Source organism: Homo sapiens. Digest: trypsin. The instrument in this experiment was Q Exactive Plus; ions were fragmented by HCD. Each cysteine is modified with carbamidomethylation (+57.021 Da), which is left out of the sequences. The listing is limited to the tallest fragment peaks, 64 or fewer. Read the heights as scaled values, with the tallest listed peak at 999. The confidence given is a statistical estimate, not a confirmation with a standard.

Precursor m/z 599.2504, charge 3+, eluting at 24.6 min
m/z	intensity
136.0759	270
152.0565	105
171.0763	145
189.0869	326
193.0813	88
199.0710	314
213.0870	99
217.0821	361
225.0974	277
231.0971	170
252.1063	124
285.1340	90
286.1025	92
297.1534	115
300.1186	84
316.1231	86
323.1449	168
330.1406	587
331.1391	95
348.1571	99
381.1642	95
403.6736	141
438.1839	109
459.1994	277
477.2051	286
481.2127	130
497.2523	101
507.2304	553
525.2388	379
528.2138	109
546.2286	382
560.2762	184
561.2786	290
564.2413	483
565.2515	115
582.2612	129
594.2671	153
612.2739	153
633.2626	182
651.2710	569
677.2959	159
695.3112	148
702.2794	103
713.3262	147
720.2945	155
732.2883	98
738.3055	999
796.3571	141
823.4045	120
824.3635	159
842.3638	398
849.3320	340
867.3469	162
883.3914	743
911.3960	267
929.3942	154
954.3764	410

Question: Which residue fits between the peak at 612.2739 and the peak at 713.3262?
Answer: The spacing comes out at 101.0523. That corresponds to threonine (T), residue mass 101.0477.

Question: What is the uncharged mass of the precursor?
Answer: Multiplying (m/z − 1.00728) by 3 gives a neutral mass of 1794.729 Da.

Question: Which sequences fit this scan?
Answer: GGHSSVSTESESSSFHSS (confidence 99%)

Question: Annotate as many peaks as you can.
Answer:
171.08,ST-18 internal
189.09,ST internal
193.08,y_2
199.07,ES-18 internal
213.09,TE-18 internal
217.08,ES internal
225.10,HS internal
231.10,TE internal
252.11,b_3
285.13,FH internal
330.14,y_3
348.16,b_8-18^2
459.20,y_4-18
477.21,y_4
507.23,b_6-18
525.24,b_6
546.23,y_5-18
564.24,y_5
594.27,b_7-18
612.27,b_7
633.26,y_6-18
651.27,y_6
695.31,b_8-18
713.33,b_8
720.29,y_7-18
738.31,y_7
842.36,b_9
849.33,y_8-18
867.35,y_8
929.39,b_10
954.38,y_9

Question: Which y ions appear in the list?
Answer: y2, y3, y4, y5, y6, y7, y8 and y9.

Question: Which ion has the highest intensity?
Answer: m/z 738.3055 is y_7: the last 7 residues (SSSFHSS), charge 1+.